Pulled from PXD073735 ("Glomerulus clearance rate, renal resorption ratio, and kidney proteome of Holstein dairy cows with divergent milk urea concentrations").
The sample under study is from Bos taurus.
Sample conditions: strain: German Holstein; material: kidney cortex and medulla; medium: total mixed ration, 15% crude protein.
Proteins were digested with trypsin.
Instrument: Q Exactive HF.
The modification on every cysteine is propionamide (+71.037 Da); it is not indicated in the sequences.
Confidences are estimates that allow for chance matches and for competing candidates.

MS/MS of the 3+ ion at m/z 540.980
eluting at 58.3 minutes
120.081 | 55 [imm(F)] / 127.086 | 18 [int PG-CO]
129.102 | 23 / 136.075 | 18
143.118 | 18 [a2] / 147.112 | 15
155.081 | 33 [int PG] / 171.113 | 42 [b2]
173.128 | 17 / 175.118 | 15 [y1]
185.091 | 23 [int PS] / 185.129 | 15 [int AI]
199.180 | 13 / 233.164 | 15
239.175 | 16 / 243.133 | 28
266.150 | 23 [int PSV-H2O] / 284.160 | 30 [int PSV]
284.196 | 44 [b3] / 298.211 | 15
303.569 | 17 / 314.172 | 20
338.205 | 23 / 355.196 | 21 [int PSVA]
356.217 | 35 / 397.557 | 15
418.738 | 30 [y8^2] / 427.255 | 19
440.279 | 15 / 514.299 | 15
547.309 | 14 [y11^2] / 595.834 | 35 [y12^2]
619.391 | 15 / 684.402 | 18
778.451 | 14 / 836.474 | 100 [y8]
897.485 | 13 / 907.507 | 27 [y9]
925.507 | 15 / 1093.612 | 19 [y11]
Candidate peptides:
- VAIFPSVAPGVLHGTR [90%]
Calculated monoisotopic mass: 1619.9148 Da
Share of listed intensity explained: 59%
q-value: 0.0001
Organism: Bos taurus